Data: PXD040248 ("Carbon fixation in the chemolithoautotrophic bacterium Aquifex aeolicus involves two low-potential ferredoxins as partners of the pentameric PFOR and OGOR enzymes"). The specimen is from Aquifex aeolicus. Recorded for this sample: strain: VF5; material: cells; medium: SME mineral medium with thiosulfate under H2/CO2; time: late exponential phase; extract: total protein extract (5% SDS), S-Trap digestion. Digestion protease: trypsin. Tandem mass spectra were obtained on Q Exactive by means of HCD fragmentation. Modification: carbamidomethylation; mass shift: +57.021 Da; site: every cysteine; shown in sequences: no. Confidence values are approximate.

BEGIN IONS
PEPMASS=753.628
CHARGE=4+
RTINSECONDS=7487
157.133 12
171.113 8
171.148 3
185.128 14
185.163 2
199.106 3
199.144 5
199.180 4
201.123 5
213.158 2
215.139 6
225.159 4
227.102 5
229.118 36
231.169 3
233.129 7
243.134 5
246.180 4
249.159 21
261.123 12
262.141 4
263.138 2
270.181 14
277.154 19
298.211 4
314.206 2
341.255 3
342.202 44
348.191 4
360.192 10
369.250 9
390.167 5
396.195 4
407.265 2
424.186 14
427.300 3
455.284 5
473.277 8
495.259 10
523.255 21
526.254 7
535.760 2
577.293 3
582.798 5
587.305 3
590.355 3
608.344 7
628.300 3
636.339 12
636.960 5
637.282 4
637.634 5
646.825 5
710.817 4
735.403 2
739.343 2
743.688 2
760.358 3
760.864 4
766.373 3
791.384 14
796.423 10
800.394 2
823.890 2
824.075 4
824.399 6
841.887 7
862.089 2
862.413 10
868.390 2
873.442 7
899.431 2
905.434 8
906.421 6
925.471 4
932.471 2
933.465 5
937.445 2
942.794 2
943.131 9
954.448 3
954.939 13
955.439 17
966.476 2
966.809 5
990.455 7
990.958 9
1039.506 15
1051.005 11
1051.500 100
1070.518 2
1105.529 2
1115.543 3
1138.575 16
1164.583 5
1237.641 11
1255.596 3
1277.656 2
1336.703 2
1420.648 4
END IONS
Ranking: {"LALEDAGIKPEEVDYINAHGTSTPLN(deam)DK": "85%"}
Calculated monoisotopic mass: 3010.4771 Da; Cleavages seen: 15 of 27; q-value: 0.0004; Observed mass: 3010.483 Da; Order not fixed by the main ion series: G7-I8, P10-V13, Y15-I16, N17-A18, G20-T23, P24-N26, D27-K28
Annotated peaks:
157.133: a2
185.128: b2
262.141: y2
298.211: b3
535.760: y10++
587.305: y5
628.300: y12++
743.688: y20+++
766.373: y14++
800.394: y22+++
823.890: y15++
824.075: y23+++
862.413: y24+++
905.434: y25+++
933.465: y9
943.131: y26+++
966.809: y27+++
1051.005: y19++
1070.518: y10
1255.596: y12